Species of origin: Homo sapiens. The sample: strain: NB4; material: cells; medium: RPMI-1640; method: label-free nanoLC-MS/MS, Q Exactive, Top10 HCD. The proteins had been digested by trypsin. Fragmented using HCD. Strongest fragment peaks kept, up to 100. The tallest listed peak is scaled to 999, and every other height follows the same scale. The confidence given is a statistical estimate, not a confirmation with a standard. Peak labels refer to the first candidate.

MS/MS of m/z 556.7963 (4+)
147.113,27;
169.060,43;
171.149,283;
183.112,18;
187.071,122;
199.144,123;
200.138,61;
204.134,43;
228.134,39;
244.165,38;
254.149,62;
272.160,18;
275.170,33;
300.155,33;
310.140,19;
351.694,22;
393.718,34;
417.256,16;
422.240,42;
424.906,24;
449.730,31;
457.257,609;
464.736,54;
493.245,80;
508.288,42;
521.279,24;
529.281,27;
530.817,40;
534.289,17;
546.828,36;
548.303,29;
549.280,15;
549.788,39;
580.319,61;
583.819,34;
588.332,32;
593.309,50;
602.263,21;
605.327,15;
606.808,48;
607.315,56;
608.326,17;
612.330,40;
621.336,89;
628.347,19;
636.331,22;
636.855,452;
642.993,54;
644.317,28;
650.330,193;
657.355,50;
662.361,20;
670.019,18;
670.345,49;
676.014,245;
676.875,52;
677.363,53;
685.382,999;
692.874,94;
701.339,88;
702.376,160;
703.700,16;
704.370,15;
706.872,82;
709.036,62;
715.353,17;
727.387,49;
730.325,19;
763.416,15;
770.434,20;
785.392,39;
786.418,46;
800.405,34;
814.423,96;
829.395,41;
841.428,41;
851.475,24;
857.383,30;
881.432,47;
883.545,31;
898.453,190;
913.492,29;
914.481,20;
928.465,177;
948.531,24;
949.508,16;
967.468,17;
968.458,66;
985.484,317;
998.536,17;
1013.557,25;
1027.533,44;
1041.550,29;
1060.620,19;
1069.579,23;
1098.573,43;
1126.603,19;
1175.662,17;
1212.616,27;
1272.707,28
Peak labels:
147.113,y1
171.149,a2
199.144,b2
300.155,y7+++
417.256,y3
449.730,y7++
493.245,y8++
549.788,y9++
580.319,y4
606.808,y10++
607.315,y10++ 13C
642.993,y16+++
676.014,y17+++
709.036,y18+++
727.387,y5
814.423,b15-NH3++
841.428,y6
881.432,y7-NH3
898.453,y7
967.468,y8-H2O
968.458,y8-NH3
985.484,y8
1098.573,y9
1126.603,b10
1212.616,y10
Best match: VVVVRC(cam)EGINISGNFYRNK, 0.99
Mods: carbamidomethylation on C6 | Precursor mass error: -1.0 ppm | Matched intensity: 29% | Protein's organism: Homo sapiens | Measured neutral mass: 2223.156 Da | Residues whose order the peaks leave open: V4-I9, R17-N18
Likely co-fragmented peptide: EGIPPDQQRLIFAGK, 3+, precursor 556.97. Ions: b2 187.071, y2 204.134, y3 275.170, y4 422.240, y9 1060.620, y11 1272.707